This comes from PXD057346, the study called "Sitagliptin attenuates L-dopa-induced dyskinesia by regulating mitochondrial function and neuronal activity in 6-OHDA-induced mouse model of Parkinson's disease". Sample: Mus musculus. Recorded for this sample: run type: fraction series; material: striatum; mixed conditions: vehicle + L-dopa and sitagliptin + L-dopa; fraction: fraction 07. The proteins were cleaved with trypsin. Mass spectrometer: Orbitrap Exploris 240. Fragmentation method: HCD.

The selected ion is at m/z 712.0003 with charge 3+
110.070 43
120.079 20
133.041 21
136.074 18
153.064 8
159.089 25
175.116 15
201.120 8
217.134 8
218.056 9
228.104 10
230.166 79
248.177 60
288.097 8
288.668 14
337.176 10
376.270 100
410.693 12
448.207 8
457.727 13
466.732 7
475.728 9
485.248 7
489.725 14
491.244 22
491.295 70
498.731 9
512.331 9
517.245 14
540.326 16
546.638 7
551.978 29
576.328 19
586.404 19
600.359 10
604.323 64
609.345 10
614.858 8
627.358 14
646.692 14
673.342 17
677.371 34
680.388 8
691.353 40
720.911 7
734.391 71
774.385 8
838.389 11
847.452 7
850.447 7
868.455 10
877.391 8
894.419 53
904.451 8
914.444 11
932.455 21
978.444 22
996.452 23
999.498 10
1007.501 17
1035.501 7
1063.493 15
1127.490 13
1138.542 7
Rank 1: [TMT6plex]-GM[Oxidation]GLSM[Oxidation]GTMIC[Carbamidomethyl]GWDK[TMT6plex]
Probability: 0.99
Modifications: a TMT 6/10/11-plex tag on the N-terminus, oxidation on M2, oxidation on M6, carbamidomethylation on C11 and a TMT 6/10/11-plex tag on K15
Bonds covered: 11 of 14
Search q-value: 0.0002
Source protein: Proteasome subunit beta type-5 (Psmb5, O55234)
Residues: 151-165
Species: Mus musculus
Stretches of unproven order: G1-G3, G7-T8
Identified fragments: 376.270 (y1); 491.295 (y2); 677.371 (y3); 734.391 (y4); 894.419 (y5); 1007.501 (y6); 1138.542 (y7); 491.244 (b3); 604.323 (b4); 691.353 (b5); 838.389 (b6); 996.452 (b8); 1127.490 (b9); 877.391 (y5-NH3); 540.326 (b4-CH4SO); 627.358 (b5-CH4SO); 673.342 (b5-H2O); 774.385 (b6-CH4SO); 932.455 (b8-CH4SO); 978.444 (b8-H2O); 1063.493 (b9-CH4SO); 576.328 (a4); 201.120 (int. LS); 218.056 (int. C[Carbamidomethyl]G); 133.041 (imm(C(cam))); 159.089 (imm(W)); 230.166 (whole tag)